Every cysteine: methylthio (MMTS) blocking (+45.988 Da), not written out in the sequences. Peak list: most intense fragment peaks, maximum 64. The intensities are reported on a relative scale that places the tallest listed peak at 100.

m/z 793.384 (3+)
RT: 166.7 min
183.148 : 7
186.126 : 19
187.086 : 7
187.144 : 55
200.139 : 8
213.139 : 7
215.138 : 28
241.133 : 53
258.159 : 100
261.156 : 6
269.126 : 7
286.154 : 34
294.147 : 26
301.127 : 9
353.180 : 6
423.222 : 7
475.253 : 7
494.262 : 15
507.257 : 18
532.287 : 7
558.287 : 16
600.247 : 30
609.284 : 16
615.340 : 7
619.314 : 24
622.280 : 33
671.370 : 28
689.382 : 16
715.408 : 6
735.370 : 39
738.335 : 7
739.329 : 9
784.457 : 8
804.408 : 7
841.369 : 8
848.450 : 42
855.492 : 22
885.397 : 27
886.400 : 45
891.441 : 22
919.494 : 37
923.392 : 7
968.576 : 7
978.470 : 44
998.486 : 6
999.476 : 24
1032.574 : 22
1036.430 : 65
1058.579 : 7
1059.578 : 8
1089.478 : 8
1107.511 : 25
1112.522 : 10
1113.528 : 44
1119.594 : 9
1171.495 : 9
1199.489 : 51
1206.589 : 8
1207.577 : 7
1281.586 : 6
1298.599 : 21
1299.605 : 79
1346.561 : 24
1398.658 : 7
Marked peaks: 294.15 (y2); 507.26 (y4); 622.28 (y5); 735.37 (y6); 848.45 (y7); 919.49 (y8); 1032.57 (y9); 532.29 (b4); 619.31 (b5); 1036.43 (b9); 1199.49 (b10); 600.25 (b10²⁺); 1346.56 (b11); 558.29 (y5-CH4SO); 671.37 (y6-CH4SO); 784.46 (y7-CH4SO); 855.49 (y8-CH4SO); 968.58 (y9-CH4SO); 1107.51 (b19-H2O²⁺); 1171.50 (a10)
Best candidate: RVEFSPCGNYFLAILDNVM[Oxidation]K
Chance of being right: 99%
Modified residues: oxidation on M19; Chemical formula: C106H164N26O30S3; Backbone bonds with an ion: 11 of 19; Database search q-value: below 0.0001; Taxon: Saccharomyces cerevisiae; Precursor neutral mass: 2377.130 Da; Stretches of unproven order: R1-F4, P6-N9, N17-V18, M19-K20

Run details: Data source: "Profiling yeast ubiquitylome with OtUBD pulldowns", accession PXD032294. Sample: Saccharomyces cerevisiae. Digestion enzyme: trypsin. These spectra were measured on Q Exactive.